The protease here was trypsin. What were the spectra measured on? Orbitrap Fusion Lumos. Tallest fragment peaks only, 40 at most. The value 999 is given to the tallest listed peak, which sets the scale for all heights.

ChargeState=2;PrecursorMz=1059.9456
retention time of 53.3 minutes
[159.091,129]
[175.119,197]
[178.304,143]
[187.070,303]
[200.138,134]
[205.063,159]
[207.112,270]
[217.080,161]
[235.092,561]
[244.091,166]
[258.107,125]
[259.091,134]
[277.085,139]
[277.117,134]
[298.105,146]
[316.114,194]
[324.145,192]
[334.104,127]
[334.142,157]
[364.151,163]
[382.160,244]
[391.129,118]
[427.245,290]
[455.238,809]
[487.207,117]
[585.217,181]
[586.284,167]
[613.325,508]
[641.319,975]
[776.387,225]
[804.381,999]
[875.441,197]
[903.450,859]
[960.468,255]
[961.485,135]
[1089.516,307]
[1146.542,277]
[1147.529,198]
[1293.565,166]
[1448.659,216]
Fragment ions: y2+ +SE = 235.092 | y3+ +F = 382.160 | b4+ = 455.238 | b5+ +W = 641.319 | b6+ +Y = 804.381 | b7+ +V = 903.450 | b8+ +G = 960.468 | b9+ +E = 1089.516 | b10+ +G = 1146.542 | b11+ +M(+15.99) = 1293.565 | y2-H2O+ = 217.080 | y3-H2O+ = 364.151 | a4+ = 427.245 | a5+ = 613.325 | a6+ = 776.387 | internal GE = 187.070 | internal GM(+15.99) = 205.063 | internal GEG = 244.091 | internal EE = 259.091 | internal M(+15.99)E = 277.085 | internal EF = 277.117 | internal EEG-H2O = 298.105 | internal EEG = 316.114 | internal HW = 324.145 | internal EGM(+15.99) = 334.104 | internal GEGM(+15.99) = 391.129 | internal HWY = 487.207 | immonium W = 159.091
Putative IDs:
* AFVHWYVGEGM(+15.99)EEGEFSE	0.99
Modified residues: oxidation on M11 | Monoisotopic mass: 2117.8677 Da | Precursor error: +4.2 ppm | Matched intensity: 81% | Neutral mass: 2117.877 Da | Residues whose order the peaks leave open: A1-H4, E12-E15, S17-E18